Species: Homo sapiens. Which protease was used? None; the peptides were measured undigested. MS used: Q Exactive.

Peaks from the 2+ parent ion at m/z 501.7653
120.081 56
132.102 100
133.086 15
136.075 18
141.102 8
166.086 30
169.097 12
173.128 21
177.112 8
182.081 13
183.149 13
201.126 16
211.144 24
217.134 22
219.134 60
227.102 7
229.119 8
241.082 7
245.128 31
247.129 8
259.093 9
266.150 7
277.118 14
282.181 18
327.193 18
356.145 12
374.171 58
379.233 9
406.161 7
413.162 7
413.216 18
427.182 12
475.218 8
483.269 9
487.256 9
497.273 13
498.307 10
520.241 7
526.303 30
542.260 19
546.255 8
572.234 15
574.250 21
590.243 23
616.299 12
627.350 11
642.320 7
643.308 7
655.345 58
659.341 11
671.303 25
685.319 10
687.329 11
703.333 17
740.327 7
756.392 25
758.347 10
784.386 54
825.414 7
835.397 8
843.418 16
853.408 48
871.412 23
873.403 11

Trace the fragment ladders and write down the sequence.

The precursor, m/z 501.7653 with charge state 2+, has neutral mass 1001.516 Da.

b ions, from the N-terminus, starting at a proton (1.007):
b2 211.144: +210.137 = a gap (could be L/I + P, in either order)
b3 282.181: +71.037 = A
b4 379.233: +97.052 = P
b5 526.303: +147.070 = F
b6 655.345: +129.042 = E
b7 784.386: +129.041 = E
b8 871.412: +87.026 = S
Last b ion to MH+ minus water: 113.10 = L/I

From these steps alone: {210.137}APFEESL. I and L are not distinguished.

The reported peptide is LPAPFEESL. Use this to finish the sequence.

210.137 Da is LP, whose residues add up to 210.137.
Peptide mass: 1001.507 Da (calculated).

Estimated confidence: 98%
Ions assigned:
y1: 132.102
y2: 219.134
b6: 655.345
internal-PFE: 374.171
immonium F: 120.081
b7: 784.386
b8-H2O: 853.408
internal-PF: 245.128
b5: 526.303
internal-PAPFEE: 671.303
a7: 756.392
b2: 211.144
b8: 871.412
internal-PFEES: 590.243
internal-PF-CO: 217.134
internal-PAPFE: 542.260
internal-PAPF: 413.216
b3: 282.181
y6-H2O: 703.333
a8: 843.418
y2-H2O: 201.126
internal-FE: 277.118
a2: 183.149
internal-PA: 169.097
a6: 627.350
a5: 498.307
internal-EE: 259.093
b4: 379.233
internal-PA-CO: 141.102
internal-PAP: 266.150
internal-EE-H2O: 241.082
internal-FEE: 406.161